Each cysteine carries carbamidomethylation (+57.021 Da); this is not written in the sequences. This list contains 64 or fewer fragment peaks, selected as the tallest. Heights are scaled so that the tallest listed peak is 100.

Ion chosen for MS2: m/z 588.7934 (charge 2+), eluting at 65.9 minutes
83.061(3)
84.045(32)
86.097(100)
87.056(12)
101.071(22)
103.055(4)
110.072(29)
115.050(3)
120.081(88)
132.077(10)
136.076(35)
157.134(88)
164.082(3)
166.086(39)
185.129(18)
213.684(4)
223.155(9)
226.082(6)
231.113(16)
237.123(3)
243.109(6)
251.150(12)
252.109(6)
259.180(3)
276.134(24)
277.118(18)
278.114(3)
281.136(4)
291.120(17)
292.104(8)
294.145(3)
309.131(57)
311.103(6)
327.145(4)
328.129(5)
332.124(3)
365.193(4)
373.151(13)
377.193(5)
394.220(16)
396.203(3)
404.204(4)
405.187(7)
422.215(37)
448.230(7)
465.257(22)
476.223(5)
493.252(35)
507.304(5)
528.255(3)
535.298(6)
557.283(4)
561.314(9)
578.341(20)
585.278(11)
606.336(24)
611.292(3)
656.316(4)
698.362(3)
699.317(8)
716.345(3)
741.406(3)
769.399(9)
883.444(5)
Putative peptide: ALGNHIYNQF 0.99
PTMs: none
Error: -0.1 ppm
Intensity explained: 78%
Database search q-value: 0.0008
Measured neutral mass: 1175.572 Da
Specificity: one end was not made by the enzyme
Order taken from the database: A1-L2, G3-H5
Annotated peaks: 84.045 [Q-NH3 immonium], 86.097 [L/I immonium], 87.056 [N immonium], 101.071 [Q immonium], 110.072 [H immonium], 120.081 [F immonium], 136.076 [Y immonium], 157.134 [a2+], 166.086 [y1+], 185.129 [b2+], 223.155 [internal HI-CO], 243.109 [internal NQ], 251.150 [internal HI], 252.109 [internal NH], 276.134 [y2-H2O+], 277.118 [y2-NH3+], 278.114 [internal YN], 294.145 [y2+], 309.131 [internal GNH], 365.193 [internal NHI], 422.215 [internal LGNH], 465.257 [a5+], 476.223 [b5-NH3+], 493.252 [b5+], 528.255 [internal NHIY], 578.341 [a6+], 606.336 [b6+], 741.406 [a7+], 769.399 [b7+], 883.444 [b8+]

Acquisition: Sample species: Staphylococcus aureus. Protease for the digest: trypsin. Measurements were performed with Q Exactive HF as the instrument.